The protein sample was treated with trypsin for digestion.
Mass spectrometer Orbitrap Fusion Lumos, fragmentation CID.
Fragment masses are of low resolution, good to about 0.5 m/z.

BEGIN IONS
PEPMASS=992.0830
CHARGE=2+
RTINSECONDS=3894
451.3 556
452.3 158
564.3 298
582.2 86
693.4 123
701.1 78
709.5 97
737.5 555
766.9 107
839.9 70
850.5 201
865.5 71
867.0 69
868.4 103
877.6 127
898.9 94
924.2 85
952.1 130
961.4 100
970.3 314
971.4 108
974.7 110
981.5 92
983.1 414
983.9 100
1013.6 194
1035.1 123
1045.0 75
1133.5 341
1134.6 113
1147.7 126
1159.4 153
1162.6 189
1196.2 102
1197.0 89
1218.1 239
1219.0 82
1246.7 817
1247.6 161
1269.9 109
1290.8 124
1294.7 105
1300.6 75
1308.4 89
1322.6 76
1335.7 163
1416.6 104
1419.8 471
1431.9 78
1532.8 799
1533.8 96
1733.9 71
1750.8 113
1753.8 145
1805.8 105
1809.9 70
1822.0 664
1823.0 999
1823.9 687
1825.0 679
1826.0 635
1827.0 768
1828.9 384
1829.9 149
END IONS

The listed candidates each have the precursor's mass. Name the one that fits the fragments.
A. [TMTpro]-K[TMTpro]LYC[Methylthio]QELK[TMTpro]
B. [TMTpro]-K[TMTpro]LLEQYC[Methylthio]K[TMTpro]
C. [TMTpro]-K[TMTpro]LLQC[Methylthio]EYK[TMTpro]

Answer A: [TMTpro]-K[TMTpro]LYC[Methylthio]QELK[TMTpro].

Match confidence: firm, 99%
Explained peaks: 451.3: y1, 564.3: y2, 693.4: y3, 970.3: y5, 1133.5: y6, 1246.7: y7, 737.5: b1, 850.5: b2, 1013.6: b3, 1162.6: b4, 1290.8: b5, 1419.8: b6, 1532.8: b7, 766.9: b7++, 709.5: a1, 983.1: precursor-H2O++, 983.9: precursor-NH3++, 452.3: y1 iso1, 971.4: y5 iso1, 1134.6: y6 iso1, 1247.6: y7 iso1, 1533.8: b7 iso1